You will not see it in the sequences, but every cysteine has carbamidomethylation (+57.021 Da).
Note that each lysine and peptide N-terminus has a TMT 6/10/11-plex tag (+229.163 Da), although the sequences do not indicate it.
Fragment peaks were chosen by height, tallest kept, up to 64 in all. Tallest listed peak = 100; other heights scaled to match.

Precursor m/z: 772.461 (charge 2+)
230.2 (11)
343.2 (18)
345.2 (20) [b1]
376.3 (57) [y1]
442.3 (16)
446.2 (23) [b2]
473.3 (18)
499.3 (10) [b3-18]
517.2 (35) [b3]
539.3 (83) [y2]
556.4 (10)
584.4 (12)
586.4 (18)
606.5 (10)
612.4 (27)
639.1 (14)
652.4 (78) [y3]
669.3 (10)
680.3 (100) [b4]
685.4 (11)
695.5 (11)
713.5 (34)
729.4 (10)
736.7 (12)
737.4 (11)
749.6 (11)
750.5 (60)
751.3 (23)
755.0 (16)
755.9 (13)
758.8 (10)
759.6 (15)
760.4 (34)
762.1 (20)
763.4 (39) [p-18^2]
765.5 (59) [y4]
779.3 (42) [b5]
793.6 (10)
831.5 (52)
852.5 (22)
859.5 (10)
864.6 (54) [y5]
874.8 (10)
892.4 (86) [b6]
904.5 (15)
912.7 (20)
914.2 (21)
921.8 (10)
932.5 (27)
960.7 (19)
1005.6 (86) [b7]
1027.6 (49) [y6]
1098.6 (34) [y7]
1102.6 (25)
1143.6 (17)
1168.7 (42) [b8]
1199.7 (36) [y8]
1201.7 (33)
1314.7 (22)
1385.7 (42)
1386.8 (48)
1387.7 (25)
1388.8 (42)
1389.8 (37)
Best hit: DTAYVLLYK
Match confidence: 0.99
Modified residues: only the fixed ones
Molecular formula: C68[13C]8H120N12[15N]2O19
Theoretical neutral mass: 1542.9063 Da
Share of listed intensity explained: 49%
Precursor neutral mass: 1542.907 Da
Stretches of unproven order: none

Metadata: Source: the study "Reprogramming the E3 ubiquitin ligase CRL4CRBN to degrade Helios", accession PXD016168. Organism of origin: Homo sapiens. Digestion of the proteins employed trypsin. The instrument was Orbitrap Fusion Lumos, and the fragmentation method was CID. Fragments were measured at unit resolution, so match them within 0.5 m/z.